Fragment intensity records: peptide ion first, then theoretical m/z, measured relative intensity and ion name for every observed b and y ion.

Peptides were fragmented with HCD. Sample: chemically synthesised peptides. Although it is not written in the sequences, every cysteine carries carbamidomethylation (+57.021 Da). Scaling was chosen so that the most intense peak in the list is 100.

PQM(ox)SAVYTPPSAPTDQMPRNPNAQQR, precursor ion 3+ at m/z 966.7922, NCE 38
175.12(19) [y1],
226.12(100) [b2],
303.18(3) [y2],
373.15(8) [b3],
431.24(2) [y3],
460.19(2) [b4],
502.27(4) [y4],
531.22(4) [b5],
540.79(5) [y9^2+],
616.32(1) [y5],
630.29(3) [b6],
670.34(21) [y11^2+],
713.37(19) [y6],
778.37(1) [y13^2+],
826.90(2) [y14^2+],
827.41(9) [y7],
862.42(2) [y15^2+],
954.46(5) [y17^2+],
1002.99(21) [y18^2+],
1053.51(4) [y19^2+],
1080.57(6) [y9],
1135.04(5) [y20^2+],
1184.58(4) [y21^2+]

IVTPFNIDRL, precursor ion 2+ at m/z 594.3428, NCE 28
132.10(6) [y1],
213.16(38) [b2],
288.20(12) [y2],
314.21(10) [b3],
403.23(6) [y3],
437.74(48) [y7^2+],
488.27(25) [y8^2+],
516.31(8) [y4],
528.80(6) [b9^2+],
630.36(26) [y5],
777.43(30) [y6],
874.48(100) [y7],
975.53(65) [y8],
1056.58(3) [b9],
1074.59(9) [y9]

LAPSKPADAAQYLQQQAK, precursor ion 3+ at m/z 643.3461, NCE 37
147.11(51) [y1],
185.13(59) [b2],
218.15(24) [y2],
249.16(54) [b5^2+],
346.21(28) [y3],
474.27(37) [y4],
602.33(75) [y5],
607.31(23) [b12^2+],
715.41(100) [y6],
872.45(19) [y16^2+],
878.47(81) [y7],
1006.53(21) [y8],
1077.57(15) [y9],
1431.72(37) [y13]

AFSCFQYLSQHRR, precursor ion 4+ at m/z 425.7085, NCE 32
175.12(57) [y1],
219.11(37) [b2],
306.14(6) [b3],
342.19(40) [y5^2+],
398.73(51) [y6^2+],
466.18(6) [b4],
480.26(100) [y7^2+],
544.29(32) [y8^2+],
617.83(37) [y9^2+],
697.84(5) [y10^2+],
741.36(12) [y11^2+],
1104.48(4) [b9]

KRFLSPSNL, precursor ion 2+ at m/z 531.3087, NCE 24
132.10(6) [y1],
246.14(26) [y2],
285.20(4) [b2],
333.18(3) [y3],
365.22(5) [b6^2+],
408.74(10) [b7^2+],
430.23(45) [y4],
432.27(2) [b3],
465.76(100) [b8^2+],
517.26(19) [y5],
545.36(24) [b4],
630.35(1) [y6],
632.39(35) [b5],
729.44(3) [b6],
777.41(2) [y7],
816.47(22) [b7],
930.52(8) [b8],
933.52(4) [y8]

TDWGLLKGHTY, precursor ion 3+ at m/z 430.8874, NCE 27
182.08(21) [y1],
217.08(37) [b2],
283.13(34) [y2],
303.16(2) [y5^2+],
359.70(5) [y6^2+],
407.73(2) [b7^2+],
416.24(7) [y7^2+],
420.19(4) [y3],
444.75(42) [y8^2+],
460.18(6) [b4],
477.21(15) [y4],
504.77(20) [b9^2+],
537.79(100) [y9^2+],
555.29(3) [b10^2+],
573.27(3) [b5],
595.30(85) [y10^2+],
605.30(27) [y5],
718.39(26) [y6],
831.47(8) [y7],
871.47(4) [b8],
888.49(38) [y8]

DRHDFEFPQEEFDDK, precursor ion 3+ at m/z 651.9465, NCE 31
147.11(40) [y1],
205.10(4) [b3^2+],
262.14(40) [y2],
262.61(25) [b4^2+],
272.14(4) [b2],
336.15(22) [b5^2+],
377.17(11) [y3],
391.66(3) [y6^2+],
400.67(66) [b6^2+],
409.19(6) [b3],
474.20(29) [b7^2+],
504.22(59) [y8^2+],
522.73(3) [b8^2+],
524.22(62) [b4],
577.75(6) [y9^2+],
653.28(15) [y5],
671.29(21) [b5],
782.32(31) [y6],
800.33(100) [b6],
910.38(19) [y7],
947.40(58) [b7],
1007.43(62) [y8],
1154.50(8) [y9]

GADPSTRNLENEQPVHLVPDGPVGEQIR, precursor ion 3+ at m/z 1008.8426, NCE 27
175.12(3) [y1],
244.09(1) [b3],
416.26(2) [y3],
521.25(1) [b10^2+],
534.28(3) [y10^2+],
545.30(1) [y4],
578.27(1) [b11^2+],
583.81(2) [y11^2+],
602.33(2) [y5],
642.79(4) [b12^2+],
685.33(1) [b7],
706.82(6) [b13^2+],
708.88(14) [y13^2+],
755.35(3) [b14^2+],
758.42(1) [y14^2+],
798.45(3) [y7],
804.88(3) [b15^2+],
806.94(11) [y15^2+],
855.47(42) [y8],
870.97(3) [y16^2+],
873.41(46) [b16^2+],
912.45(2) [b9],
929.96(53) [b17^2+],
935.49(1) [y17^2+],
970.50(4) [y9],
979.49(90) [b18^2+],
992.52(3) [y18^2+],
1028.02(1) [b19^2+],
1041.50(6) [b10],
1067.55(100) [y10],
1085.53(16) [b20^2+],
1114.04(2) [b21^2+],
1155.54(1) [b11],
1166.62(23) [y11],
1212.10(1) [b23^2+],
1279.70(12) [y12],
1284.58(6) [b12],
1305.13(1) [b25^2+],
1412.64(10) [b13],
1416.76(6) [y13],
1515.83(1) [y14],
1608.76(6) [b15],
1612.88(2) [y15]

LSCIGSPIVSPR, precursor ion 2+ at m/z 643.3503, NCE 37
175.12(5) [y1],
201.12(6) [b2],
272.17(9) [y2],
334.71(2) [y6^2+],
359.20(15) [y3],
361.15(11) [b3],
378.22(1) [y7^2+],
458.27(8) [y4],
474.24(1) [b4],
531.26(1) [b5],
571.36(3) [y5],
668.41(49) [y6],
715.34(1) [b7],
755.44(17) [y7],
812.46(100) [y8],
925.55(26) [y9],
1085.58(8) [y10],
1172.61(4) [y11]

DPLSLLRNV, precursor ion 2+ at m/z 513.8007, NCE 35
118.09(7) [y1],
213.09(31) [b2],
326.17(18) [b3],
388.23(9) [y3],
398.24(3) [b7^2+],
413.20(10) [b4],
456.29(9) [y8^2+],
501.31(37) [y4],
614.40(38) [y5],
701.43(100) [y6],
795.47(3) [b7],
814.51(28) [y7]

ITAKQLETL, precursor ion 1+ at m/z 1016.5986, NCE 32
132.10(1) [y1],
215.14(12) [b2],
233.15(6) [y2],
286.18(3) [b3],
362.19(2) [y3],
414.27(27) [b4],
542.33(100) [b5],
603.33(6) [y5],
655.41(47) [b6],
731.43(20) [y6],
784.46(37) [b7],
802.47(11) [y7],
885.50(17) [b8],
903.51(8) [y8]

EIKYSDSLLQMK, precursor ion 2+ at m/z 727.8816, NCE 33
147.11(32) [y1],
243.13(12) [b2],
278.15(36) [y2],
371.23(22) [b3],
406.21(22) [y3],
519.30(21) [y4],
534.29(14) [b4],
606.82(50) [y10^2+],
632.38(6) [y5],
834.44(19) [y7],
921.47(83) [y8],
936.47(8) [b8],
1049.55(6) [b9],
1084.53(100) [y9],
1212.63(24) [y10]

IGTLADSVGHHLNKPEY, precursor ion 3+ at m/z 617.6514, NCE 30
171.11(29) [b2],
182.08(5) [y1],
272.16(34) [b3],
311.12(3) [y2],
385.24(2) [b4],
408.18(77) [y3],
450.73(11) [y7^2+],
456.28(1) [b5],
519.26(6) [y8^2+],
536.27(12) [y4],
547.77(9) [y9^2+],
571.31(1) [b6],
597.31(8) [y10^2+],
640.82(25) [y11^2+],
650.31(9) [y5],
658.34(1) [b7],
658.34(1) [b13^2+],
698.34(40) [y12^2+],
722.39(1) [b14^2+],
733.85(100) [y13^2+],
763.40(9) [y6],
770.92(1) [b15^2+],
790.40(32) [y14^2+],
835.44(1) [b16^2+],
840.92(21) [y15^2+],
869.43(58) [y16^2+],
900.46(10) [y7],
951.49(1) [b10],
1037.52(3) [y8],
1088.55(2) [b11],
1094.54(7) [y9],
1193.61(1) [y10],
1280.64(1) [y11],
1395.67(2) [y12],
1466.70(1) [y13]

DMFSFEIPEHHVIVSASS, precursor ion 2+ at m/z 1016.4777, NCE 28
106.05(3) [y1],
193.08(12) [y2],
247.07(42) [b2],
351.15(9) [y4],
394.14(30) [b3],
450.22(14) [y5],
481.18(21) [b4],
563.30(11) [y6],
628.24(6) [b5],
685.80(22) [b11^2+],
735.33(56) [b12^2+],
757.29(54) [b6],
776.39(11) [y14^2+],
791.87(54) [b13^2+],
819.91(11) [y15^2+],
841.41(73) [b14^2+],
870.37(27) [b7],
884.92(29) [b15^2+],
893.44(11) [y16^2+],
920.44(19) [b16^2+],
936.49(15) [y9],
963.96(26) [b17^2+],
1162.59(100) [y11],
1275.67(18) [y12],
1370.58(6) [b11],
1404.71(10) [y13],
1469.65(5) [b12]